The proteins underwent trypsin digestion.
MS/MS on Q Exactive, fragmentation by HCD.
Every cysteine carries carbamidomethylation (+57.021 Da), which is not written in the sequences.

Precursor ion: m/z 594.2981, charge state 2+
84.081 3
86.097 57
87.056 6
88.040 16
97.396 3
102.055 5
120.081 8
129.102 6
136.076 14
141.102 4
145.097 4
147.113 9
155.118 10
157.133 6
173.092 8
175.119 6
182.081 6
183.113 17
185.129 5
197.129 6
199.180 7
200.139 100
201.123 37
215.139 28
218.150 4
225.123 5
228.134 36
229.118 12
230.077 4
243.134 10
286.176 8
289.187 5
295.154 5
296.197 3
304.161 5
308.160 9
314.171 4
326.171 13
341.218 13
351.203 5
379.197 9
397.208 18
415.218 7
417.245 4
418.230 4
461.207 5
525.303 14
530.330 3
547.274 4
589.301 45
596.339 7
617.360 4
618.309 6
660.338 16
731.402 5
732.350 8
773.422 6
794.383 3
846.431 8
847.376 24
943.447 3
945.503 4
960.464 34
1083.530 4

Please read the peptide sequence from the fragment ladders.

The neutral mass of the precursor (m/z 594.2981, 2+) is 1186.582 Da.

The y ladder begins at 19.018 (water plus a proton) and is read from the C-terminus:
y1 147.113: +128.095 = K
y2 218.150: +71.037 = A
y3 289.187: +71.037 = A
y4 418.230: +129.043 = E
y5 547.274: +129.044 = E
y6 618.309: +71.035 = A
y7 732.350: +114.041 = N
y8 847.376: +115.026 = D
y9 960.464: +113.088 = L/I
End of the y ladder to MH+: 227.12 = a gap that may be A + R, or L/I + N, or Q + V (this step gives no order)

b ladder, read from the N-terminal end, beginning with a proton (1.007):
b2 228.134: +227.127 = a gap that may be A + R, or L/I + N, or Q + V (this step gives no order)
b3 341.218: +113.084 = L/I

Sequence with mass gaps: <227.127>LDNAEEAAK. L stands for leucine or isoleucine, which have the same mass.

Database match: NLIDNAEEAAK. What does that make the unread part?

NL accounts for the 227.127 gap (calc. 227.127).
Peptide mass: 1186.583 Da (calculated).

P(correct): 0.99
Peak identities: 84.08 K-NH3 immonium, 86.10 L/I immonium, 87.06 a1, 88.04 D immonium, 102.06 E immonium, 129.10 y1-H2O, 147.11 y1, 200.14 a2, 201.12 y2-NH3, 218.15 y2, 228.13 b2, 229.12 int ID, 230.08 int DN, 289.19 y3, 341.22 b3, 418.23 y4, 547.27 y5, 618.31 y6, 732.35 y7, 847.38 y8, 960.46 y9
Looks chimeric with: EITALAPPTM(+15.99)K (2+), giving 243.13 b2, 415.22 b4, 589.30 y5, 660.34 y6, 773.42 y7, 945.50 y9